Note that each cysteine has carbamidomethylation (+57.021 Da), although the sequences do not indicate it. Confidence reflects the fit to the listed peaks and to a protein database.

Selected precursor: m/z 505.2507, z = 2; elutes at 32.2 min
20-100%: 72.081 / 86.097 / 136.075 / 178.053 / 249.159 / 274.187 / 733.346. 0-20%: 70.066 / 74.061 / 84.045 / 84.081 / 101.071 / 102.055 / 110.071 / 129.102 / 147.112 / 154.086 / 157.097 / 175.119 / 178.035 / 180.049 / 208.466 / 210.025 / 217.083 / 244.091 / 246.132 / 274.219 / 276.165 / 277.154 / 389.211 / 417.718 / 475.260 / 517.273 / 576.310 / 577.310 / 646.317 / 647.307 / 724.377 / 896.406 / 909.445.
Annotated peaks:
immonium V 72.08
immonium E-H2O 84.05
immonium L/I 86.10
immonium Q 101.07
immonium E 102.06
immonium Y 136.08
y1 175.12
SE internal 217.08
QD internal 244.09
a2 249.16
y2 274.19
b2 277.15
y3 389.21
y4 517.27
y5 646.32
y6 733.35
y7 896.41
Plausible peptides:
#1 LYSEQDVR (confidence 0.99)
Modified residues: none | Explained intensity: 73% | Bond coverage: 7 of 7 | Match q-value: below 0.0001 | Species: Amycolatopsis mediterranei | Stretches of unproven order: none

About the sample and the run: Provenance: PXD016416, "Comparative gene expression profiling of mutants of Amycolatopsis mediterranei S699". Species sampled: Amycolatopsis mediterranei S699. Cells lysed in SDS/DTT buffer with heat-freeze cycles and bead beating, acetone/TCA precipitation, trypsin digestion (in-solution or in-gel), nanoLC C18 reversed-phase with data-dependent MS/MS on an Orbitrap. Conditions of this sample: material: cells. The digesting enzyme was trypsin. The mass spectrometer was Q Exactive.